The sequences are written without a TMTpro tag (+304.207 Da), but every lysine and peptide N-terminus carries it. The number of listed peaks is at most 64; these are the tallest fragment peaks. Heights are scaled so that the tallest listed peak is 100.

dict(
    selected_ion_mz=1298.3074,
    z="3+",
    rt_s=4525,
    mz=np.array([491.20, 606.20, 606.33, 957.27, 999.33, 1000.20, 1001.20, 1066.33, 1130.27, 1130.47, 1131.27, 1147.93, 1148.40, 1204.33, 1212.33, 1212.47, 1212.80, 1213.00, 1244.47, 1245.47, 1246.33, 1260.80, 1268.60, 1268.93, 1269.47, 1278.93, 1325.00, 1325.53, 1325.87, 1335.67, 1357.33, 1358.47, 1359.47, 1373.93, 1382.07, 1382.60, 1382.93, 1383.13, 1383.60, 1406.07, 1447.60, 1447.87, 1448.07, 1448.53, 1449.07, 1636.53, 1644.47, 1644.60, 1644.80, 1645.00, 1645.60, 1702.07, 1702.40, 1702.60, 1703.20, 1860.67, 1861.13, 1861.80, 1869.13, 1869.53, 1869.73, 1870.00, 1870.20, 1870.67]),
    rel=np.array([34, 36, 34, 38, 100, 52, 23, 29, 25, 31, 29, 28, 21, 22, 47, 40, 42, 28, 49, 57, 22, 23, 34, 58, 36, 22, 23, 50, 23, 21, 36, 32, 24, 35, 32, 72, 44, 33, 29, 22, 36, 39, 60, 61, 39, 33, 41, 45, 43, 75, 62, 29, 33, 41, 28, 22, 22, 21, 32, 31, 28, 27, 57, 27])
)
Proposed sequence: ADN[+0.9840]NFNKEQQNAFYEILNMPNLNEEQR
ID confidence: weak, 50%
Runners-up: ADNNFNKEQQN[+0.9840]AFYEILNMPNLNEEQR, very weak, 15%; ADNN[+0.9840]FNKEQQNAFYEILNMPNLNEEQR, very weak, 5%; ADNNFN[+0.9840]KEQQNAFYEILNMPNLNEEQR, very weak, 5%
The site of the modification is ambiguous.
Neutral mass: 3891.900 Da
Labelled peaks, assuming the first: 999.33 y8, 1130.47 y9, 1244.47 y10, 1357.33 y11, 1644.60 y24++, 1702.07 y25++, 491.20 b2, 606.20 b3, 1066.33 b13++, 1147.93 b14++, 1212.33 b15++, 1268.93 b16++, 1325.53 b17++, 1382.60 b18++, 1448.07 b19++, 1000.20 y8 13C, 1358.47 y11 13C

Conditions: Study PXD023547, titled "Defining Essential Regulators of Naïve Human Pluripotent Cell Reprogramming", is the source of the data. The sample derives from Homo sapiens. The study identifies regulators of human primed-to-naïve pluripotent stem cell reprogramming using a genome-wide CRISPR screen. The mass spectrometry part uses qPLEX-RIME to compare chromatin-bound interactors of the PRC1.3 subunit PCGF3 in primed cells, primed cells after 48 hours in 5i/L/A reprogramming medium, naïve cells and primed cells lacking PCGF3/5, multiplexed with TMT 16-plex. Recorded for this sample: material: pluripotent stem cell chromatin; extract: anti-PCGF3+5 chromatin immunoprecipitation (RIME). The peptides come from proteins digested with trypsin. Instrument used: Orbitrap Fusion Lumos. Fragmentation used: CID. Fragment masses are of low resolution, good to about 0.5 m/z.